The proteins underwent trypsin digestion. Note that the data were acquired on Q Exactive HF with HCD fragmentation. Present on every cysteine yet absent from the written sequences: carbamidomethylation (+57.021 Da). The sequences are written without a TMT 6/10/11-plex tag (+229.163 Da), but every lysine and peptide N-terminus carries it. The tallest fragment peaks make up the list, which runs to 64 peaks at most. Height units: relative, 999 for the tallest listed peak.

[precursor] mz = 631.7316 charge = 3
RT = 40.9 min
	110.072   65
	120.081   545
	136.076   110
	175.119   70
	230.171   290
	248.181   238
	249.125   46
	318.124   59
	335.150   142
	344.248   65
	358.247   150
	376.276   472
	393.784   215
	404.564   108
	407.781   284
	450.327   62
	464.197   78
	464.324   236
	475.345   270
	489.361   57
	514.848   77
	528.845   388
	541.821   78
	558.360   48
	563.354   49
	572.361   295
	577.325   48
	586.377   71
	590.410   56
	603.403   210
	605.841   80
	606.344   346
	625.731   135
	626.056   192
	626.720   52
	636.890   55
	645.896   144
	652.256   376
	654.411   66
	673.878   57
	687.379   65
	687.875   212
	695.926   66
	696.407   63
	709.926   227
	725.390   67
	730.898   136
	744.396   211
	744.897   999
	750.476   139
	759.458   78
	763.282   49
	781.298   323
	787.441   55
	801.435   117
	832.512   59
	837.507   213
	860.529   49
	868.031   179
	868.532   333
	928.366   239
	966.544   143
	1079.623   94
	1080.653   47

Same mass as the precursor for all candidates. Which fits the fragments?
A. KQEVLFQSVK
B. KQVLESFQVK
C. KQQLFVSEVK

Answer: B

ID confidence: 0.99
Interpreted peaks:
| m/z | ion |
|---|---|
| 120.081 | F immonium |
| 376.276 | y_1 |
| 528.845 | b_5^2+ |
| 572.361 | b_6^2+ |
| 230.171 | whole tag |
| 407.781 | b_3^2+ |
| 475.345 | y_2 |
| 464.324 | b_4^2+ |
| 709.926 | b_8^2+ |
| 837.507 | y_5 |
| 603.403 | y_3 |
| 626.056 | parent-17^3+ |
| 358.247 | b_2^2+ |
| 645.896 | b_7^2+ |
| 966.544 | y_6 |
| 750.476 | y_4 |
| 625.731 | parent-18^3+ |
| 1079.623 | y_7 |
| 759.458 | b_9^2+ |
| 586.377 | y_3-17 |
| 636.890 | b_7-18^2+ |
| 563.354 | b_6-18^2+ |